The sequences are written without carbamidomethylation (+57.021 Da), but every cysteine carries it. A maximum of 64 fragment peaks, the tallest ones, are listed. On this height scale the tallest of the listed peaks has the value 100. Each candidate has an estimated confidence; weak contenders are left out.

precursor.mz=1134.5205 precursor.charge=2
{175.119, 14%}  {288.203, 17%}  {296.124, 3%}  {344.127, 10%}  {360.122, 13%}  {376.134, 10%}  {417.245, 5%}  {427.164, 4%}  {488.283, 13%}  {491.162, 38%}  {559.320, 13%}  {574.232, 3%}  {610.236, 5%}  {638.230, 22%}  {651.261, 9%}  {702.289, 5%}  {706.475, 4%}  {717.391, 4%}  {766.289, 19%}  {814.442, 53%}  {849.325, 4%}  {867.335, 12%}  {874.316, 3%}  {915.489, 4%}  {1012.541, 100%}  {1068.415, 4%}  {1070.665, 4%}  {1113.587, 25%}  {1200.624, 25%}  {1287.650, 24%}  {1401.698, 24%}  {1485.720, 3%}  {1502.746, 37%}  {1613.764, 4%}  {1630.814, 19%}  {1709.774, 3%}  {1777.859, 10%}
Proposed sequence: DPM(+15.99)MFQTNSATP(+15.99)TPSAAAEIR
Estimated probability: 0.65
Also possible: DPMM(+15.99)FQTNSATP(+15.99)TPSAAAEIR - 0.35
Explained peaks for the first candidate: 175.119 [y1] | 288.203 [y2] | 296.124 [b3-64] | 360.122 [b3] | 376.134 [internal PM(+15.99)M] | 417.245 [y3] | 427.164 [b4-64] | 488.283 [y4] | 491.162 [b4] | 559.320 [y5] | 574.232 [b5-64] | 610.236 [a5] | 638.230 [b5] | 651.261 [internal PM(+15.99)MFQ] | 702.289 [b6-64] | 717.391 [y7] | 766.289 [b6] | 814.442 [y8] | 849.325 [b7-18] | 867.335 [b7] | 915.489 [y9] | 1068.415 [b9] | 1200.624 [y12] | 1287.650 [y13] | 1401.698 [y14] | 1485.720 [y15-17] | 1502.746 [y15] | 1613.764 [y16-17] | 1630.814 [y16] | 1777.859 [y17]

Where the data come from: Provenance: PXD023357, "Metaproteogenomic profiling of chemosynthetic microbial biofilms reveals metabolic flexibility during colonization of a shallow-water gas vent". Proteolytic enzyme: trypsin.